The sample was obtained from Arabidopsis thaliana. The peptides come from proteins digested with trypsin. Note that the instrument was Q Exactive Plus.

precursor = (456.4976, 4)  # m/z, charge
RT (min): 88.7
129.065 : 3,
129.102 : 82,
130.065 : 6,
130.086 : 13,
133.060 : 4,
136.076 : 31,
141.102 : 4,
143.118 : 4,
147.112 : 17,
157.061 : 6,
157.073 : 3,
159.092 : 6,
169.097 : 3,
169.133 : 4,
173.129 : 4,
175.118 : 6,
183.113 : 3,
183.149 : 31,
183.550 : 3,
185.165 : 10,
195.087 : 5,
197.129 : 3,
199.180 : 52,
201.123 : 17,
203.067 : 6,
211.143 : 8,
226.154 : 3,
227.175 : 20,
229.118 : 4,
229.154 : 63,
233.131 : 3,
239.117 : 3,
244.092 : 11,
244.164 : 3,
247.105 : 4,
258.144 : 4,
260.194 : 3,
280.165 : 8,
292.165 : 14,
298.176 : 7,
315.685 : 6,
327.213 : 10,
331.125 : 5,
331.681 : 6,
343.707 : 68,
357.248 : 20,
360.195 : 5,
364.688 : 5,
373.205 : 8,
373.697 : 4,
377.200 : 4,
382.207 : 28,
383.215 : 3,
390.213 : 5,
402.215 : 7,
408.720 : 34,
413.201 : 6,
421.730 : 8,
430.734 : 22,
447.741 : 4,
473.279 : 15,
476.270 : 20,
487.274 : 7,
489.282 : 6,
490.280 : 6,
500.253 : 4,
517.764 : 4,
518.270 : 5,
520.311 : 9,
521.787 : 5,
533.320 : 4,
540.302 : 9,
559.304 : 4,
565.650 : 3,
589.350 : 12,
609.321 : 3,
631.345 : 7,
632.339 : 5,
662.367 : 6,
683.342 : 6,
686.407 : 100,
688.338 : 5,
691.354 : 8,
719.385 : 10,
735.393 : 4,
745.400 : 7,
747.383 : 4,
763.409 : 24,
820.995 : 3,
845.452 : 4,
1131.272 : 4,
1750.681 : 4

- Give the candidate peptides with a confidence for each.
    KGPLHETPISDQYKPL | 98%

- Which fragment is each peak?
  229.154 y2 | 357.248 y3 | 520.311 y4 | 533.320 b5 | 662.367 b6 | 331.681 b6^2 | 763.409 b7 | 382.207 b7^2 | 430.734 b8^2 | 487.274 b9^2 | 211.143 y2-18 | 631.345 y5-17 | 169.097 b2-17 | 745.400 b7-18 | 373.205 b7-18^2 | 373.697 b7-17^2 | 421.730 b8-18^2 | 521.787 b10-18^2 | 280.165 internal PIS-18 | 298.176 internal PIS | 331.125 internal SDQ | 413.201 internal PISD | 136.076 imm. Y

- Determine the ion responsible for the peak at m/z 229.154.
  Ion: y2. m/z: 229.154. Corresponds to the last 2 residues (PL), charge 1+.

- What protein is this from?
  Acetyl-CoA carboxylase 1 (ACC1, Q38970), residues 1481 to 1496 (other genes whose proteins hold it: 3).

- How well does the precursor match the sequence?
  With a calculated m/z of 456.4979, the error comes to -0.7 ppm.

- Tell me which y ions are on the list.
  y2, y3 and y4.